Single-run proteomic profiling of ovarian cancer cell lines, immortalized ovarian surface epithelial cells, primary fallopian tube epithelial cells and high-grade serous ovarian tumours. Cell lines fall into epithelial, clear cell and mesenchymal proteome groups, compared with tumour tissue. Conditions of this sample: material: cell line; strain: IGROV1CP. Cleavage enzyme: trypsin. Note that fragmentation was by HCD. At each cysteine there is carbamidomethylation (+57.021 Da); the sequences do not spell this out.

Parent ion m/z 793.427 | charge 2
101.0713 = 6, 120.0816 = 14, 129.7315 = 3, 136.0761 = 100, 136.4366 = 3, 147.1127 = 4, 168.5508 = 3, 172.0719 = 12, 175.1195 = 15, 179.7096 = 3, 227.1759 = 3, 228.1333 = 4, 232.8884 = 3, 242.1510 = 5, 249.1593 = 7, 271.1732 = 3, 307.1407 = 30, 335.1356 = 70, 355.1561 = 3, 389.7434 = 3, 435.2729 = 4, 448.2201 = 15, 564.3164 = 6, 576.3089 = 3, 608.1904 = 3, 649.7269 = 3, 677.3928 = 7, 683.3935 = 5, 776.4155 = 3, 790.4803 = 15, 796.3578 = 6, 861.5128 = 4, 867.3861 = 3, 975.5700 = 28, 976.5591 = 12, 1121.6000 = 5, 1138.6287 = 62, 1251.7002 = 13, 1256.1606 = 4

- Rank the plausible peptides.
  (carb)-GAYIYNALIEFIR
Confidence: 99%

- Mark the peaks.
  120.0816 [F immonium], 136.0761 [Y immonium], 172.0719 [b2], 175.1195 [y1], 227.1759 [int. LI], 271.1732 [y2-NH3], 307.1407 [a3], 335.1356 [b3], 435.2729 [y3], 448.2201 [b4], 564.3164 [y4], 677.3928 [y5], 790.4803 [y6], 796.3578 [b7], 861.5128 [y7], 975.5700 [y8], 1121.6000 [y9-NH3], 1138.6287 [y9], 1251.7002 [y10]

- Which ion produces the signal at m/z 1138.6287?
  The signal at m/z 1138.6287 is annotated y9: the last 9 residues (YNALIEFIR), charge 1+.